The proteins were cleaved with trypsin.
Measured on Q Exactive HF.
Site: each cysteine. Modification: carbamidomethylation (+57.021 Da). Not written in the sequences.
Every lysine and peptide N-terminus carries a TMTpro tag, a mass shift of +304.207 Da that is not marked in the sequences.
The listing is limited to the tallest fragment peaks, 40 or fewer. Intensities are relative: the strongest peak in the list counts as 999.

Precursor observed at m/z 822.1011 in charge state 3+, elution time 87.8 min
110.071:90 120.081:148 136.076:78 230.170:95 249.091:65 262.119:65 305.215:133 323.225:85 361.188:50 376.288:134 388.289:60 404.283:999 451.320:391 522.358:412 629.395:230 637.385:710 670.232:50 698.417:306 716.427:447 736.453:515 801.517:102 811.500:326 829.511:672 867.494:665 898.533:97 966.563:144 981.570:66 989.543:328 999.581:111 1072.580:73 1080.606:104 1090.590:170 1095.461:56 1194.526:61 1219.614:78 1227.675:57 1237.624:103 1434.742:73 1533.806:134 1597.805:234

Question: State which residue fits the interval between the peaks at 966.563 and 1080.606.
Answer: The peaks are 114.043 apart, matching asparagine (N) with residue mass 114.043.

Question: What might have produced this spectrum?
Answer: VPQSICTM[+15.9949]FNVMVDAK (confidence 99%)

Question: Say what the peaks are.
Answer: 404.283 -> b1, 637.385 -> y3, 829.511 -> b5, 867.494 -> y5, 736.453 -> y4, 716.427 -> b4, 522.358 -> y2, 451.320 -> y1, 989.543 -> b6, 811.500 -> b5-H2O, 698.417 -> b4-H2O, 1597.805 -> b11, 629.395 -> b3, 1090.590 -> b7, 120.081 -> immonium F, 966.563 -> y6, 376.288 -> a1, 1533.806 -> b11-CH4SO, 305.215 -> tag ion, 1080.606 -> y7, 1237.624 -> b8, 801.517 -> a5, 1219.614 -> b8-H2O, 1072.580 -> b7-H2O, 1434.742 -> b10-CH4SO, 262.119 -> int. FN, 249.091 -> int. TM[+15.9949], 1227.675 -> y8, 361.188 -> int. FNV